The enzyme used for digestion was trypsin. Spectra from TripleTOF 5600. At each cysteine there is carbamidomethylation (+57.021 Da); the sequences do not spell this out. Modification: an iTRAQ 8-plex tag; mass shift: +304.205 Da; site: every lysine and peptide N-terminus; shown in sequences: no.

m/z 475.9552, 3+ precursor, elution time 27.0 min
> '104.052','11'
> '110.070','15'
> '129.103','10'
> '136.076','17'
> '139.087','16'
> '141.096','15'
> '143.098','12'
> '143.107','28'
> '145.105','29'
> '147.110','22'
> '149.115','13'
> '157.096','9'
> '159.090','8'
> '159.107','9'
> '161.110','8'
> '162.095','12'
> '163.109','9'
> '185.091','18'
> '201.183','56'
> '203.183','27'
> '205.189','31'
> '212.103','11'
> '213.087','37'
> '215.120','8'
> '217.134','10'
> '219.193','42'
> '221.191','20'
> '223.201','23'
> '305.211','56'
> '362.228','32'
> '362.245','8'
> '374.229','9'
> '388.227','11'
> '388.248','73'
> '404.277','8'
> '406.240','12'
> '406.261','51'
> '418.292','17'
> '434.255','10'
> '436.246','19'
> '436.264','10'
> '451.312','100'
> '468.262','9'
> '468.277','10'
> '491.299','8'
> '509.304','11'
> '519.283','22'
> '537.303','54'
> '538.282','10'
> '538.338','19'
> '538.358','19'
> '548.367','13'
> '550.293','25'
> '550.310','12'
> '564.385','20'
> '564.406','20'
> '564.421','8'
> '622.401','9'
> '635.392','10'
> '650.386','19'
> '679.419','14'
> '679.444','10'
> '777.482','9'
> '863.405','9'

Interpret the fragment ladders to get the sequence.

The neutral mass calculated from the precursor m/z 475.9552 and charge 3+ is 1424.844 Da.

y ions, from the C-terminus, starting at water plus a proton (19.018):
y1 451.312: +432.294 = K(+304.21)
y2 564.406: +113.094 = L/I
y3 679.419: +115.013 = D
Taking the last y ion from MH+ leaves 746.43 = a stretch of undetermined residues

b ladder as read from the N-terminus, with a proton (1.007) as the base:
b1 406.261: +405.254 = T with the terminal +304.21
b2 537.303: +131.042 = M
b3 650.386: +113.083 = L/I

Between the cleavages of b 650.386 and y 679.419, by the precursor mass: 97.05 = P

TMLPDLK is the matched peptide, and its calculated mass is 1424.852 Da. Caveat: nothing in these steps tells L from I.

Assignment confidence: 0.99
Peaks accounted for:
451.312: y_1 +K
564.406: y_2 +L
679.419: y_3 +D
406.261: b_1 +T
537.303: b_2 +M
650.386: b_3 +L
519.283: b_2-H2O
509.304: a_2
622.401: a_3
104.052: immonium M
305.211: tag ion